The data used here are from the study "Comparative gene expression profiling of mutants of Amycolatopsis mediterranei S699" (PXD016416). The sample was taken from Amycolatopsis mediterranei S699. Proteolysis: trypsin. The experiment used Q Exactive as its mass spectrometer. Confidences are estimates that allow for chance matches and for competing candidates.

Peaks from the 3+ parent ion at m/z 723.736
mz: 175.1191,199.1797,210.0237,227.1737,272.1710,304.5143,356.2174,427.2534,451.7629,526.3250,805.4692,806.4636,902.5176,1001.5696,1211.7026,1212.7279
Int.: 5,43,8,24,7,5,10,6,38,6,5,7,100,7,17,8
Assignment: IIEAVETDSPIVPPLSHVPR
Conf.: 99%
Could also be: n/a
Modified residues: none
Share of listed intensity explained: 91%
Cleavages seen: 10 of 19
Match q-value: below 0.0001
Organism: Amycolatopsis mediterranei
Order taken from the database: E6-S9, P10-I11, P14-V18
Explained peaks:
y(1)	175.1191
a(2)	199.1797
b(2)	227.1737
y(2)	272.1710
b(3)	356.2174
b(4)	427.2534
y(8)++	451.7629
b(5)	526.3250
y(7)	805.4692
y(8)	902.5176
y(9)	1001.5696
y(11)	1211.7026